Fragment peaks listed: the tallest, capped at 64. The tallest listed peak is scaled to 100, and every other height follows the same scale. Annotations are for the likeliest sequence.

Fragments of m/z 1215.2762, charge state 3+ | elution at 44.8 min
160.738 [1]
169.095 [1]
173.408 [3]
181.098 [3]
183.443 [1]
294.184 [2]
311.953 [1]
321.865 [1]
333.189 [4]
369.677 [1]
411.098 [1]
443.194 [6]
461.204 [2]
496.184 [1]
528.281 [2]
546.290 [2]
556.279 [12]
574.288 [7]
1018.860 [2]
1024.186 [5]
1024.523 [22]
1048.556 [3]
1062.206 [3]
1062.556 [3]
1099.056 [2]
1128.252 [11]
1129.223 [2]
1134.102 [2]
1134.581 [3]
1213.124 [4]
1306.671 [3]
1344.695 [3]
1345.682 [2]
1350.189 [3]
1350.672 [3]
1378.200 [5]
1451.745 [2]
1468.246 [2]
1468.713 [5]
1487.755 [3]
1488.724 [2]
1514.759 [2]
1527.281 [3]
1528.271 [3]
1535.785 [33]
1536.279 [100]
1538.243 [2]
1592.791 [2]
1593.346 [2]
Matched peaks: y3 = 333.189; b4-H2O = 443.194; b4 = 461.204; a5 = 546.290; b5-H2O = 556.279; b5 = 574.288; y9 = 1062.556; y22 2+ = 1134.102; y24 2+ = 1213.124; y27 2+ = 1378.200; y28 2+ = 1451.745; y30-NH3 2+ = 1527.281; y30 2+ = 1535.785; y30 2+ isotope = 1536.279
Leading candidate: FDPTIPAFGSWSAATGFQGAVLTGTTRPVYVDGTR, probability 0.60

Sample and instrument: Organism(s): Ferrimicrobium acidiphilum DSM 19497. Recorded for this sample: strain: DSM 19497; material: cells. Enzyme: trypsin. Spectra were recorded on Orbitrap Fusion using HCD fragmentation.